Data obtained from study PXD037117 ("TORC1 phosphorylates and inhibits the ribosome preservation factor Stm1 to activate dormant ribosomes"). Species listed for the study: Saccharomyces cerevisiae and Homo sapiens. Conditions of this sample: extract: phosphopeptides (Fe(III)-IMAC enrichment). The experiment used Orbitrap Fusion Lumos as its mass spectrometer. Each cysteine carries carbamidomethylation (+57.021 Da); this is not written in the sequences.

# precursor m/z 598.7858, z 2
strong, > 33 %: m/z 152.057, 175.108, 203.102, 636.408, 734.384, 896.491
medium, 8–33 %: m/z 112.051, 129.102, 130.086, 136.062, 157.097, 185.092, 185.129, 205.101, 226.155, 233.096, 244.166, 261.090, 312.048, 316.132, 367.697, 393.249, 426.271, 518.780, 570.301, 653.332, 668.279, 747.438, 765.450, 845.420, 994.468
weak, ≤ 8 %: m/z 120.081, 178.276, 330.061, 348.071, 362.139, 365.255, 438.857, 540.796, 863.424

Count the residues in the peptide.
Residue count: 10.

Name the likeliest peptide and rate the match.
TTMEPLS[+79.9663]IPK
Confidence: secure

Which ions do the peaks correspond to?
* 129.102 = y1-H2O
* 130.086 = y1-NH3
* 175.108 = a2
* 185.092 = b2-H2O
* 203.102 = b2
* 205.101 = internal TM-CO
* 226.155 = y2-H2O
* 233.096 = internal TM
* 244.166 = y2
* 261.090 = internal ME
* 316.132 = b3-H2O
* 362.139 = internal TME
* 367.697 = y6²⁺
* 426.271 = y4-H3PO4
* 636.408 = y6-H3PO4
* 734.384 = y6
* 765.450 = y7-H3PO4
* 845.420 = y7-H2O
* 863.424 = y7
* 896.491 = y8-H3PO4
* 994.468 = y8